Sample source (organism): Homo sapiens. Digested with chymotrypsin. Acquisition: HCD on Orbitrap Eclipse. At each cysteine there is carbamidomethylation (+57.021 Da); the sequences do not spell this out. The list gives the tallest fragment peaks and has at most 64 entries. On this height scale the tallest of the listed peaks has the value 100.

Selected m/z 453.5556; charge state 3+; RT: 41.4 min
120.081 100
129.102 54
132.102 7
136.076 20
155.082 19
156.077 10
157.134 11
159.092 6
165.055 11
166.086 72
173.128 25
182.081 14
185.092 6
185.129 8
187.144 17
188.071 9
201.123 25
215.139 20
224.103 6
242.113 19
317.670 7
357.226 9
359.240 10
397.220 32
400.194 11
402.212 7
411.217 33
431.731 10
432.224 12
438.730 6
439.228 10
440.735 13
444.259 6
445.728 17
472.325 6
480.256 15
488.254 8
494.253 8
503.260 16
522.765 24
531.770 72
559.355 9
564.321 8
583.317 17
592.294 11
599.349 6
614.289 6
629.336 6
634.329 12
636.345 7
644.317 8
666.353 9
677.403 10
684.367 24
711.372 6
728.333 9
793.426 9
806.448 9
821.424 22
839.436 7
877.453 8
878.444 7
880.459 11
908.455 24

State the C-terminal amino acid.
F = phenylalanine.

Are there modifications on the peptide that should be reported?
No, there is none to report.

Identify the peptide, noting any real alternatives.
SIRPETHSPGMF 99%

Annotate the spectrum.
120.081 imm(F) | 155.082 internal PG | 166.086 y1 | 173.128 a2 | 185.092 internal SP | 201.123 b2 | 224.103 internal SPG-H2O | 242.113 internal SPG | 357.226 b3 | 402.212 b7-H2O++ | 411.217 b7++ | 445.728 b8-H2O++ | 494.253 b9-H2O++ | 503.260 b9++ | 522.765 b10-H2O++ | 531.770 b10++ | 583.317 b5 | 666.353 b6-H2O | 684.367 b6 | 793.426 a7 | 821.424 b7 | 880.459 a8 | 908.455 b8

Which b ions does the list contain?
b2, b3, b5, b6, b7, b8, b9 and b10.